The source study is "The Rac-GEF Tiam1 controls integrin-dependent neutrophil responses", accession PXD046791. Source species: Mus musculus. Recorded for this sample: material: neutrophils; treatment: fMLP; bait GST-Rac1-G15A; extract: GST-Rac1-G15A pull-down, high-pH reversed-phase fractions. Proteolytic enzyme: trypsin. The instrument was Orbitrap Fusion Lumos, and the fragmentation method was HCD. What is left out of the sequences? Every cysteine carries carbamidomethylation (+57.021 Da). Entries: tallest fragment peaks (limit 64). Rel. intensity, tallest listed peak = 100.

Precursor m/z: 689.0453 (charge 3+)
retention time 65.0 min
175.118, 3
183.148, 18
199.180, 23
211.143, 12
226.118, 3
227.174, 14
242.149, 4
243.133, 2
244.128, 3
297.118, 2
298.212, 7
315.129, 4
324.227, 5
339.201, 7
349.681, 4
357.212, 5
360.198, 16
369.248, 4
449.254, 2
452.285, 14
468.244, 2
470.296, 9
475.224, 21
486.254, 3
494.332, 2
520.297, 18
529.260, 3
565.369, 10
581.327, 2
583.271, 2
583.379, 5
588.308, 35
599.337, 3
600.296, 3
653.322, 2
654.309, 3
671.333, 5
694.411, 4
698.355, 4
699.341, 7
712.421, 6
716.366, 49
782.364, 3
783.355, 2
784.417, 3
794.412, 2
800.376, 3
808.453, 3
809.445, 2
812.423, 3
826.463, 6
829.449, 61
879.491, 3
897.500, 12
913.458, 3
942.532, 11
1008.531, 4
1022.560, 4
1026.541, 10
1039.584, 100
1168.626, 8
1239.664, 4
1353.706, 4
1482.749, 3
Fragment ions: {"175.118": "y1", "360.198": "y3", "475.224": "y4", "588.308": "y5", "716.366": "y6", "829.449": "y7", "942.532": "y8", "1039.584": "y9", "520.297": "y9 2+", "1168.626": "y10", "1239.664": "y11", "1353.706": "y12", "1482.749": "y13", "227.174": "b2", "298.212": "b3", "369.248": "b4", "470.296": "b5", "583.379": "b6", "712.421": "b7", "826.463": "b8", "897.500": "b9", "1026.541": "b10", "698.355": "y6-H2O", "699.341": "y6-NH3", "349.681": "y6-H2O 2+", "812.423": "y7-NH3", "1022.560": "y9-NH3", "452.285": "b5-H2O", "565.369": "b6-H2O", "694.411": "b7-H2O", "808.453": "b8-H2O", "809.445": "b8-NH3", "879.491": "b9-H2O", "1008.531": "b10-H2O", "199.180": "a2", "183.148": "internal-PI-CO", "211.143": "internal-PI", "226.118": "internal-AAT-H2O", "242.149": "internal-LQ", "243.133": "internal-IE", "244.128": "internal-AAT", "297.118": "internal-ENA-H2O", "315.129": "internal-ENA", "324.227": "internal-PIL", "357.212": "internal-IAAT"}
Assignment: IIAATIENAQ[Deamidated]PILQIDNAR
Probability correct: 0.99
Alternatives: nothing close
Mods: deamidation on Q10; Molecular formula: C90H153N25O30; Theoretical neutral mass: 2064.1215 Da; Explained intensity: 91%; Cleavages seen: 16 of 18; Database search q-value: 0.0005; Protein match: Keratin, type I cytoskeletal 16 (KRT16, P08779); Organism: Homo sapiens; Neutral mass: 2064.114 Da; Order not fixed by the main ion series: N17-A18